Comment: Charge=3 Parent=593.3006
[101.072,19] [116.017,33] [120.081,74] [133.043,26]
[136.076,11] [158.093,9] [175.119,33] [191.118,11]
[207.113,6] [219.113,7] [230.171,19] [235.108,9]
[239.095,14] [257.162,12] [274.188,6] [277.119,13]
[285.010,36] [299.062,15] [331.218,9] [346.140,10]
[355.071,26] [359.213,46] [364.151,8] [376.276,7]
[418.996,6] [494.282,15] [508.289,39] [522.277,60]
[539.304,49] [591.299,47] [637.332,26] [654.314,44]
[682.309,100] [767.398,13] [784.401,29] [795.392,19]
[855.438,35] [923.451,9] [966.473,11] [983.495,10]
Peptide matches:
#1 [TMT6plex]-EYC[Carbamidomethyl]IQAFESFVR (99%)
Formula: C78[13C]4H121N18[15N]O23S
Calculated monoisotopic mass: 1776.8708 Da
Precursor mass error: +5.2 ppm
Matched intensity: 76%
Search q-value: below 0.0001
Protein match: Cullin-associated NEDD8-dissociated protein 1 (Cand1, Q6ZQ38)
Order not shown by the fragments: S9-F10
Fragment ions:
[101.072,19] [imm. Q] [116.017,33] [?] [120.081,74] [imm. F] [133.043,26] [imm. C(cam)]
[136.076,11] [imm. Y] [158.093,9] [y1-17] [175.119,33] [y1] [191.118,11] [internal-AF-28]
[207.113,6] [internal-SF-28] [219.113,7] [internal-AF] [230.171,19] [intact tag] [235.108,9] [internal-SF]
[239.095,14] [?] [257.162,12] [y2-17] [274.188,6] [y2] [277.119,13] [internal-FE]
[285.010,36] [?] [299.062,15] [?] [331.218,9] [a1] [346.140,10] [internal-FES-18]
[355.071,26] [?] [359.213,46] [b1] [364.151,8] [internal-FES] [376.276,7] [?]
[418.996,6] [?] [494.282,15] [a2] [508.289,39] [y4] [522.277,60] [b2]
[539.304,49] [?] [591.299,47] [?] [637.332,26] [y5] [654.314,44] [a3]
[682.309,100] [b3] [767.398,13] [a4] [784.401,29] [y6] [795.392,19] [b4]
[855.438,35] [y7] [923.451,9] [b5] [966.473,11] [y8-17] [983.495,10] [y8]

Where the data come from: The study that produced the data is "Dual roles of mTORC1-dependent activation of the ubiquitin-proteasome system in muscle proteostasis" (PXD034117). The biological material was derived from Mus musculus. Experimental condition: material: skeletal muscle. Digest: trypsin. Measured on Q Exactive HF.